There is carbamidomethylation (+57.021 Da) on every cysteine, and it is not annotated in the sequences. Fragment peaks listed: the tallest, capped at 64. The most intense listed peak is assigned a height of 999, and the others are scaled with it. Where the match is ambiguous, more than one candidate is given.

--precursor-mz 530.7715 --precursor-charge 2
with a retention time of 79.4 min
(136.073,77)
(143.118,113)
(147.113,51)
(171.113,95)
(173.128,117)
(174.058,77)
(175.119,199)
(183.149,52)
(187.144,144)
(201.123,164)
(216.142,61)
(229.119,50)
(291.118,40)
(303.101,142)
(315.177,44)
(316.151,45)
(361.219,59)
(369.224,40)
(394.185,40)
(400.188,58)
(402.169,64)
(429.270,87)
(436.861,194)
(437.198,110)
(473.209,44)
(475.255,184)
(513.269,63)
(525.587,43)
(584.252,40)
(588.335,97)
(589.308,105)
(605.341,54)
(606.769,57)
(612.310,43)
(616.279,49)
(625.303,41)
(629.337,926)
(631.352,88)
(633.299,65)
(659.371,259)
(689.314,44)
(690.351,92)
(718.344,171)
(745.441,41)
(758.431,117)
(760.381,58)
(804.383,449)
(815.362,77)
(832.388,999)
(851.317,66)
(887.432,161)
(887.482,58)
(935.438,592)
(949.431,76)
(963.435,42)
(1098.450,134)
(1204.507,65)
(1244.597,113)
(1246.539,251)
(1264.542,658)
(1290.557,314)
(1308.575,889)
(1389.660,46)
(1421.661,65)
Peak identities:
ion	m/z
y1	147.113
y4	475.255
y5	588.335
y6	659.371
y8	887.482
b1	174.058
b2	303.101
b3	402.169
b4	473.209
Candidates:
1. [Acetyl]-MEVALAQEK (90%)
Chemical formula: C45H77N11O16S; Error: +1.3 ppm; Intensity explained: 10%; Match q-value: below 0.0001; Precursor neutral mass: 1059.528 Da; Residues the ladder does not order: A6-E8

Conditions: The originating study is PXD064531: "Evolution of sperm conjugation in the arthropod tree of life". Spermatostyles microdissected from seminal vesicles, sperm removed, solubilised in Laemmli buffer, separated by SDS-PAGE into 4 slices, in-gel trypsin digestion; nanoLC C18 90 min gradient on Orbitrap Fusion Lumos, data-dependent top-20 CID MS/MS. Recorded for this sample: organism: Cuerna striata; material: spermatostyles (pooled from several males); extract: SDS-PAGE gel slice, in-gel tryptic digest; fraction: gel slice 3. The protease used was trypsin. Data were collected on Orbitrap Fusion Lumos.